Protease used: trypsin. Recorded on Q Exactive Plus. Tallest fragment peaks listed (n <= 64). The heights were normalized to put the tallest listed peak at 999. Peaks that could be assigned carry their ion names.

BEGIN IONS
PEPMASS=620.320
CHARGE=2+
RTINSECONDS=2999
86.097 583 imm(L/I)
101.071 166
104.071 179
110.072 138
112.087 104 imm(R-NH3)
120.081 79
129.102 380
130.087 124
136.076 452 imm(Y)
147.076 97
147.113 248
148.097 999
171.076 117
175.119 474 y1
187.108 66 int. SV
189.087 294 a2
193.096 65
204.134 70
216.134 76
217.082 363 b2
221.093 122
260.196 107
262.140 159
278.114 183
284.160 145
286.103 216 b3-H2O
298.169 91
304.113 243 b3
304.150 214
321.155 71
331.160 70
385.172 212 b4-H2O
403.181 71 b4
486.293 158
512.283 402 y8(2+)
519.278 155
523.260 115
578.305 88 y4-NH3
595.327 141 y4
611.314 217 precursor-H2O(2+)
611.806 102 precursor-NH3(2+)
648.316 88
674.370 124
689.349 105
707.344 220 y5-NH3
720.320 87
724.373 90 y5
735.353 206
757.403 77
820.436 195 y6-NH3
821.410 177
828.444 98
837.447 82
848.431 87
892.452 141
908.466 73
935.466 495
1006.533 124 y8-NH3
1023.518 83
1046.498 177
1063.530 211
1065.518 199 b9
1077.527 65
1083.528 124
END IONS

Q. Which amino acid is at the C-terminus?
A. Arginine (R)

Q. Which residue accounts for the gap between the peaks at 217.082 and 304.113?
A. The residue matching the gap of 87.031 is serine (S), residue mass 87.032.

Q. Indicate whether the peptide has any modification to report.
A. The answer is no.

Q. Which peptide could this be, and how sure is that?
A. SESVIETYRR
Estimated confidence: 99%
Alternative assignments: none close

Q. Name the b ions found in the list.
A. b2, b3, b4 and b9.